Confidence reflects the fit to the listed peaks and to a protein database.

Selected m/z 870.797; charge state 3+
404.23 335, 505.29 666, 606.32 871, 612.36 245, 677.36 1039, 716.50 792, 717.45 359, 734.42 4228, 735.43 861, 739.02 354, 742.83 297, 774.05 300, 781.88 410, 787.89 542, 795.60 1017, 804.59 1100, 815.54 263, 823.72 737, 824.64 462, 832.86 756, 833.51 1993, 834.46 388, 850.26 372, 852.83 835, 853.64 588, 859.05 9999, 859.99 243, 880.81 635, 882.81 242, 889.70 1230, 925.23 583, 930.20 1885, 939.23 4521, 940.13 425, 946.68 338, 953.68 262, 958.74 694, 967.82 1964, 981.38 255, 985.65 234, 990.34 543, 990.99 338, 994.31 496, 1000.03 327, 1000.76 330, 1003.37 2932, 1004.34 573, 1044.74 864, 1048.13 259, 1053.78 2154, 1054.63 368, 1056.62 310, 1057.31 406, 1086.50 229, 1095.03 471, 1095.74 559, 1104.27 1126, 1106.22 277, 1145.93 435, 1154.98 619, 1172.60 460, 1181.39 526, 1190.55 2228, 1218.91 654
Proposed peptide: GC[Propionamide]PAVLPIDHVYGTLGIVGATTTQR
ID confidence: likely
Assignments: 939.23 [b18²⁺], 734.42 [y7], 1003.37 [b20²⁺ or y10], 1190.55 [y23²⁺], 1053.78 [b21²⁺], 833.51 [y8], 967.82 [b19²⁺], 930.20 [b18-H2O²⁺], 889.70 [b17²⁺], 1104.27 [b22²⁺], 804.59 [b15²⁺], 677.36 [y6], 795.60 [b15-H2O²⁺], 606.32 [y5], 1044.74 [b21-H2O²⁺], 735.43 [y7 isotope], 505.29 [y4], 834.46 [y8 isotope], 946.68 [y9], 404.23 [y3], 1000.03 [y19²⁺], 1106.22 [y21²⁺], 815.54 [y8-H2O], 612.36 [b6], 985.65 [y10-H2O]

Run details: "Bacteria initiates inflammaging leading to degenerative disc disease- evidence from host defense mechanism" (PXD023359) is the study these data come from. The sample material stems from Homo sapiens. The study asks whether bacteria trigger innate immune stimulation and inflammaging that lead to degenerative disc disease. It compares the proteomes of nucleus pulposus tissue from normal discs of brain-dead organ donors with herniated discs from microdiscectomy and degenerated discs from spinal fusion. The digesting enzyme was trypsin. Which instrument and fragmentation? LTQ Orbitrap Velos and CID. Fragment tolerance: 0.5 m/z.